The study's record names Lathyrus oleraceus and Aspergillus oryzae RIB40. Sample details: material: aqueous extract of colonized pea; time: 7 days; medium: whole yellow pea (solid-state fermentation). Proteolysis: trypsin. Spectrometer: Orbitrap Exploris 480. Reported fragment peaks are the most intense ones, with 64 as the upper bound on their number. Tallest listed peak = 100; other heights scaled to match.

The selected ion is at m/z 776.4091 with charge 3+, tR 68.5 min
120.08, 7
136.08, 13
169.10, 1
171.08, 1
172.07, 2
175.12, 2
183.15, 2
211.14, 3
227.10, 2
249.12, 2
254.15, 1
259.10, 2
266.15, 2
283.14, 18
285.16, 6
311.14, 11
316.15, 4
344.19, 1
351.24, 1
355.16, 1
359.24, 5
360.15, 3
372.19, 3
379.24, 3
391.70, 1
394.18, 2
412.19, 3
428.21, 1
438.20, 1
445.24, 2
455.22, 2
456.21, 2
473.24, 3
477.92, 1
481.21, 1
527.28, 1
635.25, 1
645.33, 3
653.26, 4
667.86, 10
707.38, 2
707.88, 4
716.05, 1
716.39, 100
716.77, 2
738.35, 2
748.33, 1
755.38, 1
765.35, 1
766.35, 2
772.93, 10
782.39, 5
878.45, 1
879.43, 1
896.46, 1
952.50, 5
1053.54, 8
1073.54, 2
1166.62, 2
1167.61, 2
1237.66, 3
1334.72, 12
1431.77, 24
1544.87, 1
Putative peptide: YFTSNGIIPPAITGLHNGDALR, secure
Elemental formula: C105H163N29O31
Calculated mass: 2326.2070 Da
Protein: DNA, SC005 (AO090005001484, Q2UPW2)
Residues: 425-446
Observed mass: 2326.205 Da
Stretches of unproven order: Y1-F2, S4-I7, G14-L15, G18-D19, A20-L21
Assigned peaks: 175.12 y1; 359.24 y3; 266.15 y5 2+; 645.33 y6; 782.39 y7; 391.70 y7 2+; 952.50 y9; 1053.54 y10; 527.28 y10 2+; 1166.62 y11; 1237.66 y12; 1334.72 y13; 667.86 y13 2+; 1431.77 y14; 716.39 y14 2+; 1544.87 y15; 772.93 y15 2+; 311.14 b2; 412.19 b3; 896.46 b8; 707.38 y14-H2O 2+; 707.88 y14-NH3 2+; 394.18 b3-H2O; 481.21 b4-H2O; 653.26 b6-NH3; 765.35 b7-H2O; 766.35 b7-NH3; 878.45 b8-H2O; 879.43 b8-NH3; 283.14 a2; 169.10 internal PA; 172.07 internal NG; 183.15 internal IP-CO; 211.14 internal IP; 249.12 internal FT; 259.10 internal SNG; 285.16 internal NGI; 360.15 internal TSNG; 372.19 internal SNGI; 379.24 internal IPPA; 120.08 imm F; 136.08 imm Y